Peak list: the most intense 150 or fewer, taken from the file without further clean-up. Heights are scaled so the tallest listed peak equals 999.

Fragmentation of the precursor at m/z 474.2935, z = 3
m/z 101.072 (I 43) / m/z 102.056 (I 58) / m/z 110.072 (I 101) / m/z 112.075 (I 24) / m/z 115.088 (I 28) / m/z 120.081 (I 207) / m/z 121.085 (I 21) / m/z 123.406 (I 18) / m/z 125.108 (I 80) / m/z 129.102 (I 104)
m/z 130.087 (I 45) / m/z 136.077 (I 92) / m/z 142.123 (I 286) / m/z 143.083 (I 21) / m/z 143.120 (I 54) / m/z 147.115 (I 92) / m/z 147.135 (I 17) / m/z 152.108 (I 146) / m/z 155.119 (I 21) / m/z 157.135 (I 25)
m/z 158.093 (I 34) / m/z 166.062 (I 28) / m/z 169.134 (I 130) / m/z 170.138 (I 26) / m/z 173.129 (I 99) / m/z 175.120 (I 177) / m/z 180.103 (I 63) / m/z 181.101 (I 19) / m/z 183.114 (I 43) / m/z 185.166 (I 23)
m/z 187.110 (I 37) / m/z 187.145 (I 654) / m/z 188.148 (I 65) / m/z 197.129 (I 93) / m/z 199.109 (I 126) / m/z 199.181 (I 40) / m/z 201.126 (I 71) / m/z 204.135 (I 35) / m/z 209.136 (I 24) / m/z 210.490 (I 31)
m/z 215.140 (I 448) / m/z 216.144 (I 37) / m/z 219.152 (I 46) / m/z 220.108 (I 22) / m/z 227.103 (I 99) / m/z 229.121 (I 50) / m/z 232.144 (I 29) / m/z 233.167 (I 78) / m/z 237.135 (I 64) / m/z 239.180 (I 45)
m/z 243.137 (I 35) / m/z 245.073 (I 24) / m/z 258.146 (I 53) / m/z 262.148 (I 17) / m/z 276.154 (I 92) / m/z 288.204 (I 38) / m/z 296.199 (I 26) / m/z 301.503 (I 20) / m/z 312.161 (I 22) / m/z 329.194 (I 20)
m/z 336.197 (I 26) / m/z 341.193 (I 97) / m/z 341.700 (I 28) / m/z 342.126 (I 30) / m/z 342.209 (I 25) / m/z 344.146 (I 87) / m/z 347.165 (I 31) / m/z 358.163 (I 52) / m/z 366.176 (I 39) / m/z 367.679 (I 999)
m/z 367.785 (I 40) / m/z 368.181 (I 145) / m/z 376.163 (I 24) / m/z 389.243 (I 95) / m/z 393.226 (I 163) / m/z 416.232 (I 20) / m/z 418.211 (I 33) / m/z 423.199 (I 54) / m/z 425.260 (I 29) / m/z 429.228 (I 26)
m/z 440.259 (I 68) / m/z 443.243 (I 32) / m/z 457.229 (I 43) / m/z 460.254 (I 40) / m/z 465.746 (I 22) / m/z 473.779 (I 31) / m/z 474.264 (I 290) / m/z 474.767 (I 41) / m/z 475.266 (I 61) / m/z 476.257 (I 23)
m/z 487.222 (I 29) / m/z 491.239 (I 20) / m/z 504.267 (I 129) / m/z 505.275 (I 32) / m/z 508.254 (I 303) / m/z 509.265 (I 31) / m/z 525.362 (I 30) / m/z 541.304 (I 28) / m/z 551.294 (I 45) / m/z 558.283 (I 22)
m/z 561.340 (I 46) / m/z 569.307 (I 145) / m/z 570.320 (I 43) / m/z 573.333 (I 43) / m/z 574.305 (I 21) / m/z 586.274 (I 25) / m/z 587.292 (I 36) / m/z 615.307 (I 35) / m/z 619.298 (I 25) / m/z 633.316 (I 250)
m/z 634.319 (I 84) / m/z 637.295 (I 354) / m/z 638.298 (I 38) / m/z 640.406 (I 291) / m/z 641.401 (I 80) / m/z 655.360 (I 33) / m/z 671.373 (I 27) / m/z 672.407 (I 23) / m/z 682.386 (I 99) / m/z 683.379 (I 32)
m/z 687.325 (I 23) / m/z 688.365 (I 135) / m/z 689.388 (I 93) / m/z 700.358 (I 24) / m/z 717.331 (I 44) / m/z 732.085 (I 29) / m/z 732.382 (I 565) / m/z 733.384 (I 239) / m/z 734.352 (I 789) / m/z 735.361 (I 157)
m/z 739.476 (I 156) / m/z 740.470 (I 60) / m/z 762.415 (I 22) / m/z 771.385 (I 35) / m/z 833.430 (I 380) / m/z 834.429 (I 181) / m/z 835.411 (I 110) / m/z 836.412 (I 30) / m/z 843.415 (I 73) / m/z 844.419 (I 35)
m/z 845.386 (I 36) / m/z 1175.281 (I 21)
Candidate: unassigned

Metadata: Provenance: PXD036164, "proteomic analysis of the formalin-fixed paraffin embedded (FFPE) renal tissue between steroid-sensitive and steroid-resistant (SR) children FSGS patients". Organism: Homo sapiens. Sample details: material: kidney biopsy, formalin-fixed paraffin-embedded; clinical group: focal segmental glomerulosclerosis (children). The digest was prepared with trypsin. How were the spectra acquired? On Q Exactive HF, using HCD.